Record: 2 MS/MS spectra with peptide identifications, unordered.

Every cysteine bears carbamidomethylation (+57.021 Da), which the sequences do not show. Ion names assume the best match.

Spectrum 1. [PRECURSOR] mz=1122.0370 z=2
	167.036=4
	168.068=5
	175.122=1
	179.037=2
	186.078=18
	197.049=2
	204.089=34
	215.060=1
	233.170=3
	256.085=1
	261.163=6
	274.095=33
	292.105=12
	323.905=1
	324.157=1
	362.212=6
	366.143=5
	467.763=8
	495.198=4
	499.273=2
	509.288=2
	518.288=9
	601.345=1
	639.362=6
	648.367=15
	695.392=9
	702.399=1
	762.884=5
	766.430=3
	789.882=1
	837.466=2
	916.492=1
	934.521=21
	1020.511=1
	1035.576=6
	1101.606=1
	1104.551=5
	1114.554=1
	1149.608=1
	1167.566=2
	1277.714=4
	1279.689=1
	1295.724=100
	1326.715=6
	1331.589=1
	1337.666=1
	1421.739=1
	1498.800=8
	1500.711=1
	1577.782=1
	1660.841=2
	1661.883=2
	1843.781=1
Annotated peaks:
| m/z | ion |
|---|---|
| 168.068 | oxonium HexNAc-2H2O |
| 186.078 | oxonium HexNAc-H2O |
| 204.089 | oxonium HexNAc |
| 261.163 | b2 |
| 274.095 | oxonium NeuAc-H2O |
| 292.105 | oxonium NeuAc |
| 362.212 | b3 |
| 366.143 | oxonium HexHexNAc |
| 467.763 | b9++ |
| 509.288 | b10-H2O++ |
| 518.288 | b10++ |
| 601.345 | b6 |
| 648.367 | Y0++ |
| 695.392 | y6 |
| 766.430 | y7 |
| 837.466 | y8 |
| 934.521 | b9 |
| 1035.576 | b10 |
| 1149.608 | b11 |
| 1295.724 | Y0 |
| 1498.800 | Y1 |
Suggested sequence: IFTPAAPVHTNK + O-linked sugar of composition HexNAc1Hex1NeuAc2 (+947.323 Da) (site open)
Estimated confidence: good

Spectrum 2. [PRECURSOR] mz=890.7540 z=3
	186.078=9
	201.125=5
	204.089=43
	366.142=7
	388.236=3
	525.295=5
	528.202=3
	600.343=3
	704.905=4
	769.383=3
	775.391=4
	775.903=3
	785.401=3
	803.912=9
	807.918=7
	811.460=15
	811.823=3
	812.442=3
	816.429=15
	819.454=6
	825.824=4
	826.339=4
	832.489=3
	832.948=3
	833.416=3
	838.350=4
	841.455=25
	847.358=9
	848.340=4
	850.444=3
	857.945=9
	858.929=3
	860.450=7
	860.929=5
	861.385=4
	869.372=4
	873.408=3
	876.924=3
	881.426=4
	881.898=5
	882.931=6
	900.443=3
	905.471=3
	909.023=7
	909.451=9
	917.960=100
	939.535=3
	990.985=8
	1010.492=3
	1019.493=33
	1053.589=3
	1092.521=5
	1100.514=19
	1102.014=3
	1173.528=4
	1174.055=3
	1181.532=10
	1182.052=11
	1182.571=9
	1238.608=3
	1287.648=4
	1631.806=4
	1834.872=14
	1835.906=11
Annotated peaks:
| m/z | ion |
|---|---|
| 186.078 | oxonium HexNAc-H2O |
| 201.125 | a2 |
| 204.089 | oxonium HexNAc |
| 366.142 | oxonium HexHexNAc |
| 388.236 | y3 |
| 525.295 | y4 |
| 528.202 | oxonium Hex2HexNAc |
| 816.429 | Y0++ |
| 833.416 | y7-NH3 |
| 850.444 | y7 |
| 917.960 | Y1++ |
| 990.985 | Y1+Fuc++ |
| 1019.493 | Y2++ |
| 1092.521 | Y2+Fuc++ |
| 1100.514 | Y3++ |
| 1181.532 | Y4++ |
| 1631.806 | Y0 |
| 1834.872 | Y1 |
Suggested sequence: DLGPTLANSTHHNVR, glycosylated (about 1038 Da of glycan, composition uncertain)
Estimated confidence: good

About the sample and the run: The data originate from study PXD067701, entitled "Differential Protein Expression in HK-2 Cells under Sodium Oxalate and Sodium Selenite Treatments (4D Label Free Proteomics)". Sample source (organism): Homo sapiens. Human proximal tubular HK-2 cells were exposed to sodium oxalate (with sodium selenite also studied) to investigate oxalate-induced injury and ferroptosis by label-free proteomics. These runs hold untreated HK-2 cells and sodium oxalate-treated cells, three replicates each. The proteins underwent trypsin digestion. Spectra were recorded on Q Exactive using HCD fragmentation.